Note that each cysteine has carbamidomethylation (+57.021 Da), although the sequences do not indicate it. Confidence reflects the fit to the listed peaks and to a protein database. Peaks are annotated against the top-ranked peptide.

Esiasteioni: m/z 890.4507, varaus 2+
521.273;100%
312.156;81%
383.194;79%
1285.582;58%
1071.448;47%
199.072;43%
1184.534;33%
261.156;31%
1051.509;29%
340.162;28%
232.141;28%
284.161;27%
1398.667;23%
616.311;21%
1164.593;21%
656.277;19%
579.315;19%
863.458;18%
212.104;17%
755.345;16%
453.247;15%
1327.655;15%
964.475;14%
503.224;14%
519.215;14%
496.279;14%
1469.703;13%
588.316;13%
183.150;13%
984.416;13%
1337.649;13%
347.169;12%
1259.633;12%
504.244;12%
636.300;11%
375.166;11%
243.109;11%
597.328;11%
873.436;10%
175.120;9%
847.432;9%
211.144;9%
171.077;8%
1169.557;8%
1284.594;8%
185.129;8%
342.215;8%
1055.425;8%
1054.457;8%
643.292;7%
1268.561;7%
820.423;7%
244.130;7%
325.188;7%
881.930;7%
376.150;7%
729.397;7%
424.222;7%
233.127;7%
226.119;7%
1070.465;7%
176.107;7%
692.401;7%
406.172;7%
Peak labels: 261.16 y2, 424.22 y3, 521.27 y4, 636.30 y5, 820.42 y7, 964.48 y9, 1051.51 y10, 1164.59 y11, 1327.66 y12, 211.14 b2, 325.19 b3, 453.25 b4, 616.31 b5, 729.40 b6, 1259.63 b12, 244.13 y2-17, 504.24 y4-17, 183.15 a2, 588.32 a5, 340.16 int(PNQ), 375.17 int(PYN), 376.15 int(DPY), 406.17 int(NQY), 503.22 int(PNQY)
Peptide call: LPNQYLSGSALDPYNK
Confidence: confident
Formula: C80H122N20O26
Monoisotopic mass: 1778.8839 Da
Backbone bonds with an ion: 11 of 15
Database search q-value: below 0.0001
Order not fixed by the main ion series: L1-P2, G8-S9, A10-L11, N15-K16

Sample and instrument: The origin of the sample is Bombyx mori. Conditions of this sample: material: whole animal; time: pupa, day 3 post-pupation; stage: pupa. Enzyme used for proteolysis: trypsin. Fragmentation: HCD; instrument: Orbitrap Exploris 480.